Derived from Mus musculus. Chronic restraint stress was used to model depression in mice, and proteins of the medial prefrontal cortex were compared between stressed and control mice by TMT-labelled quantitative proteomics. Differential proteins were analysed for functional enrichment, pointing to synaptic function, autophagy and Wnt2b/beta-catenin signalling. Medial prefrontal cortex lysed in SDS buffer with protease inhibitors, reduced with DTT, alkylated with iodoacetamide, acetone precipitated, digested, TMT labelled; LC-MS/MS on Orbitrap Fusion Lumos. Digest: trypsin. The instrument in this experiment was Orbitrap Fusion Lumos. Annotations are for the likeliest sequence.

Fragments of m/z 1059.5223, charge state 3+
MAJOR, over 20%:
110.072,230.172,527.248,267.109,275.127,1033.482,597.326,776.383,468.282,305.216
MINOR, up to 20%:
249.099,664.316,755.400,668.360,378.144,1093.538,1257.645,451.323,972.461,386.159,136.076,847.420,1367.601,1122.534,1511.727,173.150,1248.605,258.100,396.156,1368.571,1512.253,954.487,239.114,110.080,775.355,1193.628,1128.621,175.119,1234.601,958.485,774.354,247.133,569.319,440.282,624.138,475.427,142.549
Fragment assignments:
- 110.07: imm H
- 527.25: y4
- 267.11: HE internal
- 275.13: HH internal
- 1033.48: b6
- 597.33: b2
- 468.28: b1
- 305.22: cleaved tag
- 249.10: HE-H2O internal
- 664.32: y5
- 755.40: b4
- 668.36: b3
- 378.14: HEE-H2O internal
- 136.08: imm Y
- 1248.61: b17-NH3^2
- 396.16: HEE internal
- 954.49: y14-H2O^2
- 239.11: HE-CO internal
- 775.36: y6-NH3
- 1234.60: y10
- 774.35: y6-H2O
- 247.13: HH-CO internal
- 569.32: a2
- 440.28: a1
First choice: [TMTpro]-YEASYDMSDSGK[TMTpro]LESLQHHEEL
Conf.: 90%
Modifications: a TMTpro tag on the N-terminus and a TMTpro tag on K12 | Explained intensity: 64% | Bond coverage: 8 of 21 | Species: Mus musculus | Neutral mass: 3175.545 Da | Order not fixed by the main ion series: Y5-D6, M7-K12, L13-Q17, H19-L22